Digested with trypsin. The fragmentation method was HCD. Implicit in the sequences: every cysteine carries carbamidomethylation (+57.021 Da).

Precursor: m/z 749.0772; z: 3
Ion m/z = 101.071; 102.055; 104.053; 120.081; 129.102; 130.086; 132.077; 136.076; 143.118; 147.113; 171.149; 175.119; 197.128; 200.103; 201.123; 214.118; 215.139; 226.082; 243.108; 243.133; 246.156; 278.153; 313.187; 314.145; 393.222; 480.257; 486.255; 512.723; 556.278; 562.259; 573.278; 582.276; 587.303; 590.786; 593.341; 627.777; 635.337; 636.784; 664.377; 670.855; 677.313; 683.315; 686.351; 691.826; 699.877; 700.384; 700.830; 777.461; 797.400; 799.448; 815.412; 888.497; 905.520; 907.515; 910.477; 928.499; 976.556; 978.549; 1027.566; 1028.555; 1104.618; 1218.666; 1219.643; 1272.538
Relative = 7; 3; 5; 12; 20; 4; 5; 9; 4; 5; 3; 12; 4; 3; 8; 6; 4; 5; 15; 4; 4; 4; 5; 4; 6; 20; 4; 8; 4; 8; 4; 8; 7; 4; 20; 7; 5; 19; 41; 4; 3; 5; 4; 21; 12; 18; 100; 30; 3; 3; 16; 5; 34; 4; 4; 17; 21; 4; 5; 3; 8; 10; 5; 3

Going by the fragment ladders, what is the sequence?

The neutral mass calculated from the precursor m/z 749.0772 and charge 3+ is 2244.210 Da.

y series, read from the C-terminus, starting from water plus a proton (19.018):
y1 175.119: +156.101 = R
y2 246.156: +71.037 = A
y3 393.222: +147.066 = F
y4 480.257: +87.035 = S
y5 593.341: +113.084 = L/I
y6 664.377: +71.036 = A
y7 777.461: +113.084 = L/I
y8 905.520: +128.059 = Q
y9 976.556: +71.036 = A
y10 1104.618: +128.062 = Q
y11 1218.666: +114.048 = N
Step from the final y ion to the whole peptide (MH+): 1026.55 = residues left unassigned

b ladder (N-terminus first), start = proton (1.007):
b? 486.255: +485.248 = residues left unassigned
b? 815.412: +329.157 = residues left unassigned
b? 928.499: +113.087 = L/I
b? 1027.566: +99.067 = V

From these steps alone: [485.248 Da][329.157 Da]LVNQAQLALSFAR. L = Leu or Ile.

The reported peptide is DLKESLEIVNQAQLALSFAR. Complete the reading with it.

485.248 Da is DLKE, whose residues add up to 485.249.
329.157 Da is SLE, whose residues add up to 329.159.
Whole peptide: calculated 2244.211 Da, measured 2244.210.

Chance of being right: 0.99
Interpreted peaks: 175.119 = y1 | 246.156 = y2 | 393.222 = y3 | 480.257 = y4 | 593.341 = y5 | 664.377 = y6 | 777.461 = y7 | 905.520 = y8 | 976.556 = y9 | 1104.618 = y10 | 1218.666 = y11 | 486.255 = b4 | 815.412 = b7 | 928.499 = b8 | 1027.566 = b9 | 635.337 = b11^2 | 670.855 = b12^2 | 888.497 = y8-17 | 797.400 = b7-18 | 201.123 = a2 | 200.103 = int(QA) | 214.118 = int(VN) | 215.139 = int(LE-28) | 243.108 = int(NQ) | 243.133 = int(LE) | 313.187 = int(AQL) | 314.145 = int(NQA) | 101.071 = Q immonium | 102.055 = E immonium | 120.081 = F immonium